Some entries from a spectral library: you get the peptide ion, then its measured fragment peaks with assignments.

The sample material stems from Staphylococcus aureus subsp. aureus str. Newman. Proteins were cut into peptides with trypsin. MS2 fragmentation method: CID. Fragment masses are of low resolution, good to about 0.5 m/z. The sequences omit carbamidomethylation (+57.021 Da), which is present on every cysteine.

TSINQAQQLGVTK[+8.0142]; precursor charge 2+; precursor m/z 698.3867
256.28	17	y2+
355.34	7	y3+
412.28	49	y4+
416.31	9	b4+
496.13	7	?
510.38	7	?
525.37	43	y5+
526.36	17	?
527.37	9	?
530.44	7	?
544.36	14	b5+
547.96	31	y10++
550.39	11	?
558.16	11	?
568.43	8	?
595.75	22	?
597.38	10	b6-H2O+
598.37	16	b6-NH3+
604.30	61	y11++
615.43	14	b6+
630.38	8	?
633.99	10	?
636.53	8	y6-NH3+
640.39	7	?
648.91	8	?
652.54	8	?
653.48	45	y6+
662.68	7	?
663.63	8	?
667.39	10	?
671.54	12	?
680.50	73	?
681.37	14	?
683.45	8	?
689.25	80	parent-H2O++
690.08	12	?
708.36	8	?
725.42	12	b7-H2O+
738.58	7	?
743.58	7	b7+
764.55	7	y7-NH3+
780.70	7	?
781.55	52	y7+
835.57	8	y8-NH3+
852.57	100	y8+
853.54	19	y8+ iso1
854.51	9	?
871.57	9	b8+
872.50	7	?
966.56	21	b9-H2O+
980.64	37	y9+
984.58	29	b9+
1023.61	7	b10-H2O+
1041.70	8	b10+
1077.66	11	y10-NH3+
1093.94	7	?
1094.69	67	y10+
1117.61	20	?
1118.62	11	?
1122.71	17	b11-H2O+
1123.72	12	b11-H2O+ iso1
1133.68	22	?
1140.63	30	b11+
1241.80	11	b12+
Certainty: almost certain